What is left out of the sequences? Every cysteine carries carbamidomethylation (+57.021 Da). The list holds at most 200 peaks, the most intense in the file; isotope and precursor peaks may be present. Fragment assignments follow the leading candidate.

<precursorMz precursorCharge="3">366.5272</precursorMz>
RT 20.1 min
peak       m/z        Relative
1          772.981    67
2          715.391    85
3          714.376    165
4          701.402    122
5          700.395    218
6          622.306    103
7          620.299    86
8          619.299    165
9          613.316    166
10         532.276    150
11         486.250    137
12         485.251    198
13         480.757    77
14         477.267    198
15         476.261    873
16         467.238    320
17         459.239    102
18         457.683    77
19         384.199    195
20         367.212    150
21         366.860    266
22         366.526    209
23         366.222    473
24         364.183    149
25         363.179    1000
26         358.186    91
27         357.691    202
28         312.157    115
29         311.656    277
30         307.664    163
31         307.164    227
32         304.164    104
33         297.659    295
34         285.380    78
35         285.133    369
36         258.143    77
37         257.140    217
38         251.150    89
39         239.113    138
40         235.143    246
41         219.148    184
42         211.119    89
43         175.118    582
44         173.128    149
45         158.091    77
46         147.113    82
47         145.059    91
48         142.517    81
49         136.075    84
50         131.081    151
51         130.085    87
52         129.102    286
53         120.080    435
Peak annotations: 175.118 y1 +R | 363.179 y3 +GM | 476.261 y4 +I | 613.316 y5 +H | 307.164 y5++ | 714.376 y6 +T | 357.691 y6++ | 480.757 y8++ +FV | 285.133 b2 +HF | 384.199 b3 +V | 485.251 b4 +T | 622.306 b5 +H | 311.656 b5++ | 158.091 y1-NH3 | 459.239 y4-NH3 | 467.238 b4-H2O | 257.140 a2 | 366.526 p+++ | 211.119 internal-TH-CO | 239.113 internal-TH | 251.150 internal-HI | 120.080 Imm-F | 258.143 a2 M+1 | 307.664 y5++ M+1 | 312.157 b5++ M+1 | 364.183 y3 M+1 | 366.860 p+++ M+1 | 477.267 y4 M+1
First choice: HFVTHIGMR (confident)
Molecular formula: C49H76N16O11S
Calculated mass: 1096.5600 Da
Mass error: -0.2 ppm
Explained intensity: 65%
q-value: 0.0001

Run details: Species of origin: Caenorhabditis elegans. Sample details: material: embryos; treatment: heat stress (26 °C); extract: GFP-Trap immunoprecipitation. The protein sample was treated with trypsin for digestion. These are HCD spectra acquired on Orbitrap Exploris 480.